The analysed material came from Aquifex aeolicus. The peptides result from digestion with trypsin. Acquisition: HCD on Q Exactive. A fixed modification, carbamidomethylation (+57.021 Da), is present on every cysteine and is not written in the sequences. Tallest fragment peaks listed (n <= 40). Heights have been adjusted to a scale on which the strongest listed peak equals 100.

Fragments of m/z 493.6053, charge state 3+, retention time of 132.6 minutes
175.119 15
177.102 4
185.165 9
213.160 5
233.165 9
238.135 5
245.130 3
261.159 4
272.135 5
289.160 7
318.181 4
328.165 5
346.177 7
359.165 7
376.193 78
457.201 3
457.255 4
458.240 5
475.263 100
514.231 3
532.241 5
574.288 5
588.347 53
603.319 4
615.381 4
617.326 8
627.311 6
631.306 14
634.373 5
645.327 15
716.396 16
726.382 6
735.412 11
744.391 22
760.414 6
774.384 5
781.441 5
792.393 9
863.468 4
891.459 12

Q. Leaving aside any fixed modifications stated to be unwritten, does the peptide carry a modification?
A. None.

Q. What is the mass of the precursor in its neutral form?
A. 1477.794 Da; that is (m/z − 1.00728) times 3.

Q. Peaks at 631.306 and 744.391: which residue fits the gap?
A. gap=113.085; residue=leucine or isoleucine (L/I); residue mass=113.084

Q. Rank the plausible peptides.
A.
#1 VPFTEGLFLVSNR 99%

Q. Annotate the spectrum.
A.
175.119: y1
185.165: int. LV-CO
213.160: int. LV
233.165: int. LF-CO
238.135: y4++
245.130: int. PF
261.159: int. LF
272.135: y2-NH3
289.160: y2
318.181: int. GLF
328.165: int. PFT-H2O
346.177: int. PFT
359.165: y3-NH3
376.193: y3
457.255: y4-H2O
458.240: y4-NH3
475.263: y4
532.241: int. PFTEG
574.288: b5
588.347: y5
631.306: b6
645.327: int. PFTEGL
716.396: a7
726.382: b7-H2O
735.412: y6
744.391: b7
863.468: a8
891.459: b8

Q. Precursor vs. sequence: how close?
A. Expected m/z 493.6049; deviation +0.8 ppm.

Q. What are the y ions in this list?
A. y1, y2, y3, y4, y5 and y6.

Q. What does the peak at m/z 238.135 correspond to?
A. m/z 238.135 is due to y4++, that is, the last 4 residues (VSNR), charge 2+.